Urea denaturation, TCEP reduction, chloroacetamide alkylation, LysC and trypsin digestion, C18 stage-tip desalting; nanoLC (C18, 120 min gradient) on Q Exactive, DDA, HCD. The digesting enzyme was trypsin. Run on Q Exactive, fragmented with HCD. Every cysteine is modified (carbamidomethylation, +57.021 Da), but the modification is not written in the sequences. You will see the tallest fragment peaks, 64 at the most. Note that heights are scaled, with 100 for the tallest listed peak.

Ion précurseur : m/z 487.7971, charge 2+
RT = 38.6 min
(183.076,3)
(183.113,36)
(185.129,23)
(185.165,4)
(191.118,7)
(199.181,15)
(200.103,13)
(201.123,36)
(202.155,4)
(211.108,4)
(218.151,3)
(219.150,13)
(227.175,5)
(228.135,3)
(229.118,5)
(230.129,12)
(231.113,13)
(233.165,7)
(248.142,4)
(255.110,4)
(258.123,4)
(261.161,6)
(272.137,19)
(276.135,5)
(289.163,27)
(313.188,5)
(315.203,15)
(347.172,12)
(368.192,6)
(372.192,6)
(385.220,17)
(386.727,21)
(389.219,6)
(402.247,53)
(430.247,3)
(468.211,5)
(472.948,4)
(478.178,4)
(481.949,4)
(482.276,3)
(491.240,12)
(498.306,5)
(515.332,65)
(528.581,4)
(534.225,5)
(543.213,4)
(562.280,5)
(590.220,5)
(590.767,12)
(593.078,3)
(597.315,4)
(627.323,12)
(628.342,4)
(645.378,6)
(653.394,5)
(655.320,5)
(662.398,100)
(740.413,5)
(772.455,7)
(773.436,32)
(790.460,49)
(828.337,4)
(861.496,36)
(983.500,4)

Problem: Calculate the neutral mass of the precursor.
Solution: First m/z − 1.00728, then × 2: 973.580 Da.

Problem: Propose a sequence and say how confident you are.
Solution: LAQFLLNR [0.90]

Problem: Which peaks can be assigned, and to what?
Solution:
b2	185.129
int LL-28	199.181
int AQ	200.103
int LL	227.175
int LN	228.135
int FL-28	233.165
int QF-28	248.142
int FL	261.161
y2-17	272.137
int QF	276.135
y2	289.163
b3	313.188
int AQF	347.172
y3-17	385.220
int QFL	389.219
y3	402.247
y4-17	498.306
y4	515.332
y5-17	645.378
y5	662.398
y6-17	773.436
y6	790.460
y7	861.496